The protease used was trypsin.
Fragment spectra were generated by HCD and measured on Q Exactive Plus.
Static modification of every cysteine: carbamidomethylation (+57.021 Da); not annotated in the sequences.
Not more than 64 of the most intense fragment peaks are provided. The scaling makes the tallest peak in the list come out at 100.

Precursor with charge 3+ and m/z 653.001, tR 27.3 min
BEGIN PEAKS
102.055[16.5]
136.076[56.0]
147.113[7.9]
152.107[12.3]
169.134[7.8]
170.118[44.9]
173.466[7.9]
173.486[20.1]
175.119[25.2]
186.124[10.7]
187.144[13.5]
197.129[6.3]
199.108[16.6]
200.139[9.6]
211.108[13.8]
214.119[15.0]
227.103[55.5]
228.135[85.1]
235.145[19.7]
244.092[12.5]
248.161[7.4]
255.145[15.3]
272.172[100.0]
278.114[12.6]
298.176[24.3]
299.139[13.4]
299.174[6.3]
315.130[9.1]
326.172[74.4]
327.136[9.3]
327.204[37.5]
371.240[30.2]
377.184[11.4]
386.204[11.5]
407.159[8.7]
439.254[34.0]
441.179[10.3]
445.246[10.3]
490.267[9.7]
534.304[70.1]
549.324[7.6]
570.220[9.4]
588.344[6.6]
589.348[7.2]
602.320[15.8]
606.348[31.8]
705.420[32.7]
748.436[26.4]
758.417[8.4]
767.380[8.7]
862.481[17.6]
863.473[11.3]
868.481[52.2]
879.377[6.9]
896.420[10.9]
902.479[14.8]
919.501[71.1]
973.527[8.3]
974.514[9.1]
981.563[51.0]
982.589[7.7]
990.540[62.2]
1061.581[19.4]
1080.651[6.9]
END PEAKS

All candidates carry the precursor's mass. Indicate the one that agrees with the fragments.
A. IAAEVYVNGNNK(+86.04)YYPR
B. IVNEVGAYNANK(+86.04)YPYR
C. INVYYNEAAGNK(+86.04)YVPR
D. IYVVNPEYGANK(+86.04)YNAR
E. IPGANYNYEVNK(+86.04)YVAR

Candidate C.

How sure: strong
Ion assignments: 102.055 = immonium E, 136.076 = immonium Y, 169.134 = int VP-CO, 175.119 = y_1+, 186.124 = y_3++, 197.129 = int VP, 200.139 = a_2+, 211.108 = b_2-NH3+, 214.119 = int NV, 228.135 = b_2+, 244.092 = int NE, 255.145 = y_2-NH3+, 272.172 = y_2+, 278.114 = int YN, 299.139 = int YY-CO, 315.130 = int NEA, 327.136 = int YY, 327.204 = b_3+, 371.240 = y_3+, 377.184 = int NVY, 386.204 = int GNK(+86.04), 407.159 = int YNE, 441.179 = int YYN, 490.267 = b_4+, 534.304 = y_4+, 570.220 = int YYNE, 748.436 = y_5+, 767.380 = b_6+, 862.481 = y_6+, 896.420 = b_7+, 902.479 = y_7-NH3+, 919.501 = y_7+, 990.540 = y_8+, 1061.581 = y_9+